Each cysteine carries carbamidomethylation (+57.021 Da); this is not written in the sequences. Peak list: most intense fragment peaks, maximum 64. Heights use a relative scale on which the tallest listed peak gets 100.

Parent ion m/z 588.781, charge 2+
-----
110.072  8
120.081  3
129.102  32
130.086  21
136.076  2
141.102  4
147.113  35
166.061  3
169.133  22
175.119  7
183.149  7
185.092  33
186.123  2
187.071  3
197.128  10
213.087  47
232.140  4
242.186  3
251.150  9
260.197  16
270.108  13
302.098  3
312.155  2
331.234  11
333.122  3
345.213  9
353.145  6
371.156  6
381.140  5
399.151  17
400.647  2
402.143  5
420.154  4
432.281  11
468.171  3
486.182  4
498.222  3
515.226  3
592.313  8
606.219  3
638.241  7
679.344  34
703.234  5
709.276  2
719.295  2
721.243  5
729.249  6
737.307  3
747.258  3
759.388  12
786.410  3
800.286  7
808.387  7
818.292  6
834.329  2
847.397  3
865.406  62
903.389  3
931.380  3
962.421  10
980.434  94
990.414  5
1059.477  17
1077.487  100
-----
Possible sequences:
1. VPDGESCTALK [0.99]
Monoisotopic mass: 1175.5492 Da | Explained intensity: 79% | Bond coverage: 10 of 10 | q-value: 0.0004 | Protein: omega-amidase (LOC118274306, A0A9R0DC94) | Taxon: Spodoptera frugiperda | Observed mass: 1175.547 Da
Labelled peaks: 129.102 -> y1-H2O; 130.086 -> y1-NH3; 147.113 -> y1; 169.133 -> a2; 185.092 -> internal PD-CO; 187.071 -> internal GE; 197.128 -> b2; 213.087 -> internal PD; 242.186 -> y2-H2O; 260.197 -> y2; 270.108 -> internal PDG; 302.098 -> internal DGE; 312.155 -> b3; 331.234 -> y3; 333.122 -> internal CTA; 399.151 -> internal PDGE; 420.154 -> internal SCTA; 432.281 -> y4; 486.182 -> internal PDGES; 498.222 -> b5; 592.313 -> y5; 679.344 -> y6; 808.387 -> y7; 847.397 -> y8-H2O; 865.406 -> y8; 962.421 -> y9-H2O; 980.434 -> y9; 1059.477 -> y10-H2O; 1077.487 -> y10

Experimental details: Species listed for the study: Spodoptera frugiperda and Trichoplusia ni. Recorded for this sample: strain: Sf21; material: cells; extract: tryptic peptides, high pH reversed-phase prefractionated; method: MaxQuant Andromeda peak list, HCD FTMS. Proteolytic enzyme: trypsin. Charge deconvolution was applied to those fragments whose charge was readable.